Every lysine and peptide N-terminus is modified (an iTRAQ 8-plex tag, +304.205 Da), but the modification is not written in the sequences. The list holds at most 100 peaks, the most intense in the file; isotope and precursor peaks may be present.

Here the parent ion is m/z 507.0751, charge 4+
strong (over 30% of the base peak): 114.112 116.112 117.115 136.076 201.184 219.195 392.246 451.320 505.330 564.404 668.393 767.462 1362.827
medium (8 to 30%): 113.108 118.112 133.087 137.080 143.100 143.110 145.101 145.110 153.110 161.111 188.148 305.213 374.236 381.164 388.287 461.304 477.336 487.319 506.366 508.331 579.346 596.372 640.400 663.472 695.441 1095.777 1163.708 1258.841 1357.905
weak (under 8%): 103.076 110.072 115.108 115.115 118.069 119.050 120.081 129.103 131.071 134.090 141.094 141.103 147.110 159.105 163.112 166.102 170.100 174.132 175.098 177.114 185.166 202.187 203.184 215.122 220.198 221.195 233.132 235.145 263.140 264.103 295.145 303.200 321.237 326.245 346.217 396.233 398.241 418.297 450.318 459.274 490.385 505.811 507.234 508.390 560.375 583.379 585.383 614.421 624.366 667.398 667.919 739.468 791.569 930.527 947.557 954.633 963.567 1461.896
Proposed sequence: SIYVYKVLK
Chance of being right: 0.99
Formula: C76[13C]21H161N20[15N]3O22 | Backbone bonds with an ion: 8 of 8 | Observed mass: 2024.271 Da | Specificity: one end was not made by the enzyme | Order taken from the database: none
Identified fragments:
- imm(Y), 136.076
- reporter ion, 114.112
- b3+, 668.393
- y1+, 451.320
- reporter ion, 117.115
- b6+, 1362.827
- b2+, 505.330
- y2+, 564.404
- b4+, 767.462
- reporter ion, 116.112
- b1+, 392.246
- reporter ion, 118.112
- intact tag, 305.213
- reporter ion, 113.108
- y5+, 1258.841
- b2-H2O+, 487.319
- y3+, 663.472
- y4+, 1095.777
- a3+, 640.400
- int. VYK, 695.441
- a2+, 477.336
- int. YK, 596.372
- imm(Y) M+1, 137.080
- y6+, 1357.905
- int. YV-CO, 235.145
- b7+, 1461.896
- reporter ion, 115.108
- int. YV, 263.140
- b5+, 930.527
- reporter ion, 115.115
- a4+, 739.468

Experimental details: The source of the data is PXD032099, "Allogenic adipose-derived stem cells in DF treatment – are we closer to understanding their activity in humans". The material is from Homo sapiens. Recorded for this sample: material: wound scraping; clinical group: neuropathic diabetic foot ulcer. Enzymatic digestion was performed using trypsin. Acquisition instrument: Q Exactive. Note that fragments of known charge are reported as if singly charged.